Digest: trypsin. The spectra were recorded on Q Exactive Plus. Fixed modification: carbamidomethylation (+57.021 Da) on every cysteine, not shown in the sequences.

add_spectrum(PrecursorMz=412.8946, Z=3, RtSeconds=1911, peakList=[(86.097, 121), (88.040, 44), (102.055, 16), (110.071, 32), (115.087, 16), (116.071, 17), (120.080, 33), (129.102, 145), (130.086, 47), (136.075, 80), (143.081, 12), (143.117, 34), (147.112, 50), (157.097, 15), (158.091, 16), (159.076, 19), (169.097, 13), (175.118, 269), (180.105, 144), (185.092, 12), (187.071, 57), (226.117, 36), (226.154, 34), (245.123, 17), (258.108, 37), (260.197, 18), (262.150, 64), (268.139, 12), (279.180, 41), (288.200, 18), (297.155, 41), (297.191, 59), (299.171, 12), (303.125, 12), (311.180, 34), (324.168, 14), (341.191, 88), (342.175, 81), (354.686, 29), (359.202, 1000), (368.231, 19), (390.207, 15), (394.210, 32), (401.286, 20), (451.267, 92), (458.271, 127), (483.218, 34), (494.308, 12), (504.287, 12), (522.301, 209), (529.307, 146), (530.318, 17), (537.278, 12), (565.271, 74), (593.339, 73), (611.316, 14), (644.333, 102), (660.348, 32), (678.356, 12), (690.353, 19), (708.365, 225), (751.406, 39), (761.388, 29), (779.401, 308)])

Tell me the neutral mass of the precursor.
1235.662 Da, found by subtracting 1.00728 from the m/z and multiplying the difference by 3.

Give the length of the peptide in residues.
Peptide length = 13 residues.

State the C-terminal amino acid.
R, arginine.

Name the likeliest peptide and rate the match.
KPAPGAADAVPSR
Reliability: confident

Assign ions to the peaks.
88.040 (D immonium), 115.087 (int AA-CO), 143.081 (int AA), 157.097 (int PS-CO), 158.091 (y1-NH3), 159.076 (int AD-CO), 169.097 (int PA), 175.118 (y1), 180.105 (y3²⁺), 185.092 (int PS), 187.071 (int AD), 226.117 (int APG), 226.154 (b2), 245.123 (y2-NH3), 258.108 (int AAD), 262.150 (y2), 279.180 (b3-H2O), 297.155 (int APGA), 297.191 (b3), 341.191 (y3-H2O), 342.175 (y3-NH3), 354.686 (b8²⁺), 359.202 (y3), 390.207 (b9²⁺), 394.210 (int PAPGA), 451.267 (b5), 458.271 (y4), 483.218 (int PGAADA), 494.308 (a6), 504.287 (b6-H2O), 522.301 (b6), 529.307 (y5), 593.339 (b7), 644.333 (y6), 690.353 (b8-H2O), 708.365 (b8), 751.406 (a9), 761.388 (b9-H2O), 779.401 (b9)

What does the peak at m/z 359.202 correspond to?
The peak at m/z 359.202 comes from y3, that is, the last 3 residues (PSR), charge 1+.

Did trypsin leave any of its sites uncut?
There are none.